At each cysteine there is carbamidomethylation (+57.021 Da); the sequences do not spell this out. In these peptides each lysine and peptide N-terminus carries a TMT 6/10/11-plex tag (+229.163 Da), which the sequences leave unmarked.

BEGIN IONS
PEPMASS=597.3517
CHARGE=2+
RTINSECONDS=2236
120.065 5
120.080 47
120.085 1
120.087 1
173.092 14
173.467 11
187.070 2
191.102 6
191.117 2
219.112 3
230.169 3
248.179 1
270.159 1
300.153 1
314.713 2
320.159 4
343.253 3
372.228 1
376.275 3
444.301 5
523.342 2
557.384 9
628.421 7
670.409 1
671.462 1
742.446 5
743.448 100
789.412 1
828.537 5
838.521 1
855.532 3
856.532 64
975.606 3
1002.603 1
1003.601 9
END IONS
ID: LTLADLFAT
Conf.: 99%
Could also be: nothing close
Modified residues: only the fixed ones
Precursor error: -1.5 ppm
Explained intensity: 89%
Cleavages seen: 8 of 8
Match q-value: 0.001
Neutral mass: 1192.689 Da
Cleavage: one end was not made by the enzyme
Ions assigned: b5 at 743.45, b6 at 856.53, imm(F) at 120.08, y2-H2O at 173.09, b3 at 557.38, b7 at 1003.60, b4 at 628.42, y2 at 191.10, b2 at 444.30, y1 at 120.07, a6 at 828.54, y3-H2O at 320.16, b1 at 343.25, intact tag at 230.17, a7 at 975.61, FA internal at 219.11, FA-CO internal at 191.12, AD internal at 187.07, b6-H2O at 838.52, LAD internal at 300.15

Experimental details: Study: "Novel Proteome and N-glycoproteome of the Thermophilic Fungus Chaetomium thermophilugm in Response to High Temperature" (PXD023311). Material from Thermochaetoides thermophila was analysed. Protease used: trypsin. Measured on Q Exactive Plus (HCD).